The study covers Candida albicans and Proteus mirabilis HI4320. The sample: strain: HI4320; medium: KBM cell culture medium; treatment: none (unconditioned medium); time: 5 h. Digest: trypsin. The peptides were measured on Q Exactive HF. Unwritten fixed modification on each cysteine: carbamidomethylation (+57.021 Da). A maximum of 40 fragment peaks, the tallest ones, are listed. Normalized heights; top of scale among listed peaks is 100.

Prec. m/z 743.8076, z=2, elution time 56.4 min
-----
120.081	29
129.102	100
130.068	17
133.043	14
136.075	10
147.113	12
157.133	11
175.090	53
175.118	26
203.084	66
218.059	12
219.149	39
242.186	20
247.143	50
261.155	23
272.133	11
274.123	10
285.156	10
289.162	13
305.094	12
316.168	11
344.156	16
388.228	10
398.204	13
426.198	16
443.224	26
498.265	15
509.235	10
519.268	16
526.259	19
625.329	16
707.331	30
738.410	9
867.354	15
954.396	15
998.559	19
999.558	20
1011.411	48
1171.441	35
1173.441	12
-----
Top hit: MAICGSCGMMVNR, 0.99
PTMs: only the fixed ones
Calculated monoisotopic mass: 1485.6019 Da
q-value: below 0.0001
Observed mass: 1485.601 Da
Peak labels:
133.043  imm. C(cam)
175.090  a2
175.118  y1
203.084  b2
272.133  y2-NH3
289.162  y2
316.168  b3
388.228  y3
519.268  y4
707.331  y6
867.354  y7
954.396  y8
1011.411  y9
1171.441  y10